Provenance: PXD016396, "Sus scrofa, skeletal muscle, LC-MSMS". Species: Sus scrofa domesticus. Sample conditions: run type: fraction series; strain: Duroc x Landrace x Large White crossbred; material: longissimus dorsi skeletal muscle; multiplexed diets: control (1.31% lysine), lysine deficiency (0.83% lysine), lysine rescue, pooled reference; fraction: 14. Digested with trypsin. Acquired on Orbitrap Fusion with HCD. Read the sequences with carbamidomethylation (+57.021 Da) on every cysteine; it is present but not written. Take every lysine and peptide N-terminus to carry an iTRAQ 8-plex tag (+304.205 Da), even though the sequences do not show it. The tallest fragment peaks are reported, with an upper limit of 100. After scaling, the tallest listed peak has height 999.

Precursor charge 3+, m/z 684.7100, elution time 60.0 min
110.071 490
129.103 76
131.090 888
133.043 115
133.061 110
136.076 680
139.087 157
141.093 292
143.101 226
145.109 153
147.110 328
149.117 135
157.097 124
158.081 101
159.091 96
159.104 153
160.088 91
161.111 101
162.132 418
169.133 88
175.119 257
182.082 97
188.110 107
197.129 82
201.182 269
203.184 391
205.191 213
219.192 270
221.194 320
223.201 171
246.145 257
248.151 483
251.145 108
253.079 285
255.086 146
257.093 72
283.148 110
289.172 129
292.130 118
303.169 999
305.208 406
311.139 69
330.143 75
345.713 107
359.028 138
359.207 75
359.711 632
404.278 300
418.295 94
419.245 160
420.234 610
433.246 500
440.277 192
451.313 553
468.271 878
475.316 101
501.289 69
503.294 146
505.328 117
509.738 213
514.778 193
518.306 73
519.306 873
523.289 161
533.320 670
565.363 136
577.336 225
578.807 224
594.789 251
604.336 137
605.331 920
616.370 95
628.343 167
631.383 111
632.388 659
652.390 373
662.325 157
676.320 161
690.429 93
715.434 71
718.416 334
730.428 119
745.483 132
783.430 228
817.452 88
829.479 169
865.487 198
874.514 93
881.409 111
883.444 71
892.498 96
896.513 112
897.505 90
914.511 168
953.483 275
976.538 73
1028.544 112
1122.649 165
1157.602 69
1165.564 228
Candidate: YHIFYQIMSNK
Reliability: 0.99
Modified residues: only the fixed ones
Intensity explained: 34%
Neutral mass: 2051.108 Da
Peptide ends: one end was not made by the enzyme
Stretches of unproven order: none
Annotated peaks: 110.071 [immonium H], 136.076 [immonium Y], 303.169 [b2^2], 359.711 [b3^2], 433.246 [b4^2], 440.277 [a1], 451.313 [y1], 468.271 [b1], 514.778 [b5^2], 565.363 [y2], 577.336 [a2], 578.807 [b6^2], 605.331 [b2], 652.390 [y3], 690.429 [a3], 718.416 [b3], 783.430 [y4], 865.487 [b4], 896.513 [y5], 1028.544 [b5]